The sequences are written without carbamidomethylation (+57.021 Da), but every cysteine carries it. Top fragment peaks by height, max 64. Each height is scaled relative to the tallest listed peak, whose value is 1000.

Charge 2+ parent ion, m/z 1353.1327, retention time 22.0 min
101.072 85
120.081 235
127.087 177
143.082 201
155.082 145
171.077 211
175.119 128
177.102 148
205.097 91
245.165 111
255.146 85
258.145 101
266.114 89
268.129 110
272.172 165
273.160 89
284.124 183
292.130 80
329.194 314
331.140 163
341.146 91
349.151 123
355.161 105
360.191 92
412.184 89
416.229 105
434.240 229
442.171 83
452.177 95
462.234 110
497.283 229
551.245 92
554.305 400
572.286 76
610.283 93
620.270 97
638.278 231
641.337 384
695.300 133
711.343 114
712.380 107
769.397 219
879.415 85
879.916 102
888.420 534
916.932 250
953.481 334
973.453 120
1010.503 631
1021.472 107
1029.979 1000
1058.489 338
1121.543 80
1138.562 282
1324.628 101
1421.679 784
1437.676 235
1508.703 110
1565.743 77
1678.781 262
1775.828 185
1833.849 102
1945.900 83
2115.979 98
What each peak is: 175.119 (y1), 272.172 (y2), 329.194 (y3), 497.283 (y5), 554.305 (y6), 641.337 (y7), 712.380 (y8), 769.397 (y9), 953.481 (y11), 1010.503 (y12), 1138.562 (y13), 1324.628 (y15), 1421.679 (y16), 711.343 (y16^2+), 1508.703 (y17), 1565.743 (y18), 1678.781 (y19), 1775.828 (y20), 888.420 (y20^2+), 916.932 (y21^2+), 1945.900 (y22), 973.453 (y22^2+), 1029.979 (y23^2+), 2115.979 (y24), 1058.489 (y24^2+), 205.097 (b2), 292.130 (b3), 349.151 (b4), 462.234 (b5), 255.146 (y2-NH3), 1121.543 (y13-NH3), 879.415 (y20-H2O^2+), 1021.472 (y23-NH3^2+), 331.140 (b4-H2O), 572.286 (b6-H2O), 177.102 (a2), 434.240 (a5), 127.087 (int. GP-CO), 143.082 (int. GP(+15.99)-CO), 155.082 (int. GP), 171.077 (int. GP(+15.99)), 258.145 (int. SGL), 268.129 (int. P(+15.99)GP), 284.124 (int. GP(+15.99)P(+15.99)), 341.146 (int. GP(+15.99)P(+15.99)G), 355.161 (int. PP(+15.99)GS), 412.184 (int. QGP(+15.99)P(+15.99)), 551.245 (int. P(+15.99)P(+15.99)GPP(+15.99)G), 101.072 (Imm-Q), 120.081 (Imm-F), 879.916 (y20-H2O^2+ M+1)
Likeliest peptide: GFSGLQGP(+15.99)P(+15.99)GPP(+15.99)GSPGEQGPSGASGPAGPR
Assignment confidence: high
Elemental formula: C114H173N35O42 | Precursor mass error: +1.1 ppm | Explained intensity: 87% | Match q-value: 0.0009 | From protein: Collagen alpha-1(I) chain (COL1A1, P02452) | Residues: 1112-1141 | Organism: Homo sapiens | Precursor neutral mass: 2704.251 Da

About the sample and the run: The biological material was derived from Homo sapiens. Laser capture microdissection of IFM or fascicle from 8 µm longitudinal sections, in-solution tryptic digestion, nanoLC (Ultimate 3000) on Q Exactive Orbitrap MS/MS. Sample conditions: material: Achilles tendon; extract: fascicle (laser capture). Enzymatic digestion was performed using trypsin. Mass spectrometer: Q Exactive.